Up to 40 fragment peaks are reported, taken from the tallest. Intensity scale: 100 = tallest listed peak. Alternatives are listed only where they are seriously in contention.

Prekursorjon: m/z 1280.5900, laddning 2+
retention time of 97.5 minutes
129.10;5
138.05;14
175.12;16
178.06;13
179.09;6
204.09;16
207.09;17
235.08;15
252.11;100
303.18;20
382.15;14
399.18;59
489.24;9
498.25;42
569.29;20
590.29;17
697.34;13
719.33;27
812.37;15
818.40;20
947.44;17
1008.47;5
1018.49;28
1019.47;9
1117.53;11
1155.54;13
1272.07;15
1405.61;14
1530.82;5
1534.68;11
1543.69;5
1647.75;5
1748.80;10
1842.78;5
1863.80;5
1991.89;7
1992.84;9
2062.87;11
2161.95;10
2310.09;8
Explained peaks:
175.12: y1+
303.18: y2+
489.24: y4+
590.29: y5+
719.33: y6+
818.40: y7+
947.44: y8+
1018.49: y9+
1117.53: y10+
1405.61: y12+
1534.68: y13+
1647.75: y14+
1748.80: y15+
1863.80: y16+
1991.89: y17+
252.11: b2+
399.18: b3+
498.25: b4+
569.29: b5+
697.34: b6+
812.37: b7+
1155.54: b10+
1008.47: b9-H2O+
1272.07: prec-NH3++
Ranked matches: {"(+57.02)-GHFVAQDTLEC(+57.02)QVAEVETGEQR": "likely, 75%", "anything else": "unlikely, 25%"}
Neutral mass: 2559.165 Da

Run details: Organism: Homo sapiens. Protein digestion was performed with trypsin. Peptides were fragmented with HCD and the spectra were recorded on Q Exactive.